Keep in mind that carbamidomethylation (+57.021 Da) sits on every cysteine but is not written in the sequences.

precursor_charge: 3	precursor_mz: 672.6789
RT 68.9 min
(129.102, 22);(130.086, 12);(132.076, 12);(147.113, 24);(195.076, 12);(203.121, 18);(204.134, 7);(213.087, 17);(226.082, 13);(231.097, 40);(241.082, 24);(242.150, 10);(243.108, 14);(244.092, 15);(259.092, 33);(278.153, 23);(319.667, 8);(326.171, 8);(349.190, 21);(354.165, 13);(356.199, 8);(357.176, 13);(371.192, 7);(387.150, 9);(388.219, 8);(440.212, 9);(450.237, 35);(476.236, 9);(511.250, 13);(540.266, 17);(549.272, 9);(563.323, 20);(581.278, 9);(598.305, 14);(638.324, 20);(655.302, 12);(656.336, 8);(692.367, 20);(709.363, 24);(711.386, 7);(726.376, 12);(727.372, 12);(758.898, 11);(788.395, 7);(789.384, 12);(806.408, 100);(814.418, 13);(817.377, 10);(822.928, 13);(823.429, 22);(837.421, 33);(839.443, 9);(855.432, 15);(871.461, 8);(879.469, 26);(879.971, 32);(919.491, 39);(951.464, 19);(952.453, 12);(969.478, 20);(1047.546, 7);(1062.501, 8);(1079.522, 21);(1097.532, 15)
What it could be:
* EELQRAQNQINELTAMK: secure
Modified residues: none
Calculated monoisotopic mass: 2015.0106 Da
Mass error: +2.1 ppm
Share of listed intensity explained: 81%
Cleavages seen: 15 of 16
Source protein: Nucleoprotein TPR (LOC113495827, A0A7E5VQQ7)
Species: Trichoplusia ni
Stretches of unproven order: none
Identified fragments:
| m/z | ion |
|---|---|
| 147.113 | y1 |
| 278.153 | y2 |
| 349.190 | y3 |
| 450.237 | y4 |
| 563.323 | y5 |
| 692.367 | y6 |
| 806.408 | y7 |
| 919.491 | y8 |
| 1047.546 | y9 |
| 758.898 | y13++ |
| 822.928 | y14++ |
| 879.469 | y15++ |
| 259.092 | b2 |
| 656.336 | b5 |
| 727.372 | b6 |
| 855.432 | b7 |
| 969.478 | b8 |
| 1097.532 | b9 |
| 549.272 | b9++ |
| 129.102 | y1-H2O |
| 130.086 | y1-NH3 |
| 788.395 | y7-H2O |
| 789.384 | y7-NH3 |
| 814.418 | y14-NH3++ |
| 241.082 | b2-H2O |
| 354.165 | b3-H2O |
| 638.324 | b5-H2O |
| 319.667 | b5-H2O++ |
| 709.363 | b6-H2O |
| 837.421 | b7-H2O |
| 951.464 | b8-H2O |
| 952.453 | b8-NH3 |
| 476.236 | b8-H2O++ |
| 1079.522 | b9-H2O |
| 540.266 | b9-H2O++ |
| 231.097 | a2 |
| 226.082 | NE-H2O internal |
| 242.150 | LQ internal |
| 243.108 | QN internal |
| 244.092 | NE internal |
| 357.176 | INE internal |
| 371.192 | ELQ internal |
| 823.429 | y14++ isotope |
| 879.971 | y15++ isotope |

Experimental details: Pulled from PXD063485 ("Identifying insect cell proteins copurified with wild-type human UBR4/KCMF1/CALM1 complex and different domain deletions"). The sample under study is from Trichoplusia ni. enzyme=trypsin. Fragment spectra were generated by HCD and measured on Orbitrap Exploris 480.